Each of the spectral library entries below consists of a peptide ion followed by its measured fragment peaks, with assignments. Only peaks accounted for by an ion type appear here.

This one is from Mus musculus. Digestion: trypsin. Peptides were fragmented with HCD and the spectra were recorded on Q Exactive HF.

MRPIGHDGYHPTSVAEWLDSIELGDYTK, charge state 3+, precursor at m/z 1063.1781
110.072|42 [immonium H];
129.103|24 [y1-H2O];
147.113|38 [y1];
271.122|26 [b2-NH3];
288.148|31 [b2];
411.226|27 [y3];
582.775|63 [b10(2+)];
583.272|70 [y5];
681.824|25 [b12(2+)];
696.353|46 [y6];
716.325|50 [b13-H2O(2+)];
765.863|50 [b14-H2O(2+)];
807.394|69 [b7];
810.389|57 [b15(2+)];
825.396|41 [y7];
874.910|85 [b16(2+)];
967.956|31 [b17(2+)];
968.454|58 [b17(2+) 13C];
1012.490|27 [y18(2+)];
1025.505|54 [y9];
1027.484|43 [b9];
1057.506|70 [precursor-NH3(3+)];
1082.015|40 [b19(2+)];
1140.536|57 [y10];
1164.536|100 [b10];
1173.549|28 [b21-NH3(2+)];
1246.596|24 [b22(2+)];
1253.614|34 [y11];
1439.706|34 [y12]
Reliability: 99%

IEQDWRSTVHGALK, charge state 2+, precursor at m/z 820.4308
110.072|18 [immonium H];
129.102|13 [y1-H2O];
147.113|19 [y1];
215.140|12 [a2];
243.135|10 [b2];
260.197|15 [y2];
266.125|10 [internal HGA];
331.234|8 [y3];
388.256|45 [y4];
486.220|8 [b4];
525.314|20 [y5];
577.825|37 [y10(2+)];
626.807|17 [b10(2+)];
655.317|57 [b11(2+)];
690.837|100 [b12(2+)];
699.369|27 [y12(2+)];
747.375|29 [b13(2+)];
763.889|7 [y13(2+)];
811.429|26 [precursor-H2O(2+)];
811.926|31 [precursor-NH3(2+)];
1016.480|7 [b8];
1087.560|11 [a9];
1115.550|32 [b9];
1154.640|8 [y10];
1252.610|24 [b10];
1309.638|8 [b11];
1380.667|11 [b12]
Reliability: 99%